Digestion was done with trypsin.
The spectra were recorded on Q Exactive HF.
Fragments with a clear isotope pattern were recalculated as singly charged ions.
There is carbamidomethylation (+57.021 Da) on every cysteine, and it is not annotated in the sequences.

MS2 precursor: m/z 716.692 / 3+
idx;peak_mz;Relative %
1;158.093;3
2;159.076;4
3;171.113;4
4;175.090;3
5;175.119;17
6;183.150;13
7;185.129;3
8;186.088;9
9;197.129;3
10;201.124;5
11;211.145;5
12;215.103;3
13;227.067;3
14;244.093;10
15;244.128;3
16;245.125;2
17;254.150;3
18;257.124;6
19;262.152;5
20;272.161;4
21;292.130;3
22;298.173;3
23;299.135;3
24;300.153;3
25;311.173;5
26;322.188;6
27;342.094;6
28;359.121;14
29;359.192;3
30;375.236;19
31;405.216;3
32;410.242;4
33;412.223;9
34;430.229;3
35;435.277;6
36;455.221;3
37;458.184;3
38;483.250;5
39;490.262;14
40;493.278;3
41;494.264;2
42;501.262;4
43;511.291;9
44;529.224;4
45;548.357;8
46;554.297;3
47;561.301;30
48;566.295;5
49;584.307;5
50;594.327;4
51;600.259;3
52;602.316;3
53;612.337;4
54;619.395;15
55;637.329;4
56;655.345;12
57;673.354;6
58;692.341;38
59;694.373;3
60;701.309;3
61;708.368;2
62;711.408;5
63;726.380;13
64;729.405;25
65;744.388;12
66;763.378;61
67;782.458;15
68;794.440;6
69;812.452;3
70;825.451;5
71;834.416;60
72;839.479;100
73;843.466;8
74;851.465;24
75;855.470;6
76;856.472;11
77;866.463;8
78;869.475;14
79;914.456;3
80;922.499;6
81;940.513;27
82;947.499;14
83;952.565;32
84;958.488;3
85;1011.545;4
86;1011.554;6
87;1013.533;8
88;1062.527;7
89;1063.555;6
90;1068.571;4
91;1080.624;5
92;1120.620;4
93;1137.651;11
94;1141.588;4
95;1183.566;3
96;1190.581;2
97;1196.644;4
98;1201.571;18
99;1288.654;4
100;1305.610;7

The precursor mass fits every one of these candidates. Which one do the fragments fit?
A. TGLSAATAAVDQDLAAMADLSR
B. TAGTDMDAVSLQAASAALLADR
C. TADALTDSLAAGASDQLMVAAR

Choose A, TGLSAATAAVDQDLAAMADLSR. Matching b and y ions: 23 for A, 1 for B and 1 for C.

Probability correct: 99%
Ion assignments:
175.12: y_1
262.15: y_2
375.24: y_3
490.26: y_4
561.30: y_5
692.34: y_6
763.38: y_7
834.42: y_8
947.50: y_9
1062.53: y_10
1190.58: y_11
1305.61: y_12
159.08: b_2
272.16: b_3
359.19: b_4
430.23: b_5
501.26: b_6
602.32: b_7
673.35: b_8
744.39: b_9
843.47: b_10
958.49: b_11
1201.57: b_13
158.09: y_1-NH3
245.13: y_2-NH3
254.15: b_3-H2O
412.22: b_5-H2O
584.31: b_7-H2O
655.35: b_8-H2O
726.38: b_9-H2O
825.45: b_10-H2O
1183.57: b_13-H2O
171.11: int GL
185.13: int LA
201.12: int LS
215.10: int VD
244.09: int DQ
244.13: int AAT
300.15: int DLA
359.12: int DQD